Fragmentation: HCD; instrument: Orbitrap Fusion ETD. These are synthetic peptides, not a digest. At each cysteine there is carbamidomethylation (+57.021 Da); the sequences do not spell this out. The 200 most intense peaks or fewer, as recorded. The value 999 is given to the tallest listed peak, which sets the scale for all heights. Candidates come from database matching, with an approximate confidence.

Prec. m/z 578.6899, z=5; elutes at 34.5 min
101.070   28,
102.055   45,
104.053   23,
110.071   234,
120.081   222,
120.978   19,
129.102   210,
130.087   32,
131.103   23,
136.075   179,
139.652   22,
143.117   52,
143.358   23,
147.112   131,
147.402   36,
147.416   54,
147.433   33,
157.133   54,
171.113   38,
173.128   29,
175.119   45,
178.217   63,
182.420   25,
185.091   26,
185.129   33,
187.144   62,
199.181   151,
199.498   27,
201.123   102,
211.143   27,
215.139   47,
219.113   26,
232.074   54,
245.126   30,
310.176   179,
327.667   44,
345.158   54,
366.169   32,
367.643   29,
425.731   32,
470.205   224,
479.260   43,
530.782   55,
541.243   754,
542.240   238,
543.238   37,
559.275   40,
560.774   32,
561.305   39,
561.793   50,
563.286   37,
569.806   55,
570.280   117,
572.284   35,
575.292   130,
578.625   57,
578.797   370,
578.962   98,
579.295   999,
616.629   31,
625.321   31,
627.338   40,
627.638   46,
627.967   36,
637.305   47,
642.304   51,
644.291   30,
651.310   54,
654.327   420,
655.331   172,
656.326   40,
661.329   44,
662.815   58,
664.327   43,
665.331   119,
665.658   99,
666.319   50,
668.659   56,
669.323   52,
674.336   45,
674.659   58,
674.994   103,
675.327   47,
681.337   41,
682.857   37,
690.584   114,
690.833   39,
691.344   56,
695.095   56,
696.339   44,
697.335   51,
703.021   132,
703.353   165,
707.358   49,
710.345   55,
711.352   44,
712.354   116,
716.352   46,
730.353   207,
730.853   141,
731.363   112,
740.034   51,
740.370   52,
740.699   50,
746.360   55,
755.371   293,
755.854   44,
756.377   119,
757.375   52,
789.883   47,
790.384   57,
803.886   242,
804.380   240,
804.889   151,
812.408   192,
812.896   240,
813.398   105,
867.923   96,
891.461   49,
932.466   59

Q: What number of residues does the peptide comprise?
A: A total of 26 residues.

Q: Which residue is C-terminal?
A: Residue: lysine (K).

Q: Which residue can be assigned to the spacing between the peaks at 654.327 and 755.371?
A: The distance between the peaks is 101.044, which fits the residue mass of threonine (T), 101.048.

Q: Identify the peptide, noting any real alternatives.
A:
* LLDHGAGINTHSNEFKESALTLACYK: 99%

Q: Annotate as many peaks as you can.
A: 541.243 y4, 654.327 y5, 755.371 y6, 803.886 b15^2, 804.380 b15^2 M+1, 542.240 y4 M+1, 110.071 immonium H, 470.205 y3, 120.081 immonium F, 129.102 y1-H2O, 730.353 b14^2, 136.075 immonium Y, 310.176 y2, 655.331 y5 M+1, 199.181 a2, 804.889 b15^2 M+2, 730.853 b14^2 M+1, 147.112 y1, 756.377 y6 M+1, 712.354 b20^3, 731.363 b14^2 M+2, 674.994 b19^3 M+1, 867.923 b16^2, 187.144 int. LT-CO, 674.659 b19^3, 157.133 int. AL-CO, 232.074 int. AC, 345.158 int. LAC, 757.375 y6 M+2, 143.117 int. GI-CO, 707.358 y12-NH3^2, 891.461 b9, 637.305 y5-NH3, 675.327 b19^3 M+2, 215.139 int. LT, 102.055 immonium E, 327.667 y5^2, 479.260 b4, 656.326 y5 M+2, 171.113 int. GI, 543.238 y4 M+2, 185.129 int. AL, 425.731 y7-H2O^2, 130.087 y1-NH3

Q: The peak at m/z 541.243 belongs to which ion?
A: You are looking at y4 at m/z 541.243, which corresponds to the last 4 residues (ACYK), charge 1+.

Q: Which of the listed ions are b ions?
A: b4, b9, b14, b15, b16, b19 and b20.

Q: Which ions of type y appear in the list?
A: y1, y2, y3, y4, y5 and y6.